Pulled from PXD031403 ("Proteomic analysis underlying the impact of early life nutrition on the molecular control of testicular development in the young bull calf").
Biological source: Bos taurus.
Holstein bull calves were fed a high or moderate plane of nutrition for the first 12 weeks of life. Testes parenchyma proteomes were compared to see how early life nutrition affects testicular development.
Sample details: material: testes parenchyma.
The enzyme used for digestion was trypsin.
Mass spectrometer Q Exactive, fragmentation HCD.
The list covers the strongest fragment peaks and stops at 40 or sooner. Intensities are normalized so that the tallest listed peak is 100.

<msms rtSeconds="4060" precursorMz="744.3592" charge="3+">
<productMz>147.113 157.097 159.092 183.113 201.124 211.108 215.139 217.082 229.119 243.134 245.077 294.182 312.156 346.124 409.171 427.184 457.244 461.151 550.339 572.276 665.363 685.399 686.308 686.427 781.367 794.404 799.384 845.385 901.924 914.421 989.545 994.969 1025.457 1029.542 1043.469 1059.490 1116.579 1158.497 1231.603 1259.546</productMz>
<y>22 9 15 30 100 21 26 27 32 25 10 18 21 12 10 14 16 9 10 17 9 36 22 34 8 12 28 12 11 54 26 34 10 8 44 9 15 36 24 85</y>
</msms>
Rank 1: IEWLESHQDADIEDFK[Carbamidomethyl]AK
Est. probability: 0.40
Alternatives: none of these (prob. 0.60)
Peak labels: 147.113 = y1+, 159.092 = immonium W, 201.124 = y2-NH3+, 215.139 = a2+, 243.134 = b2+, 550.339 = y4+, 665.363 = y5+, 794.404 = y6+, 845.385 = y14++, 901.924 = y15++, 994.969 = y16++, 1059.490 = y17++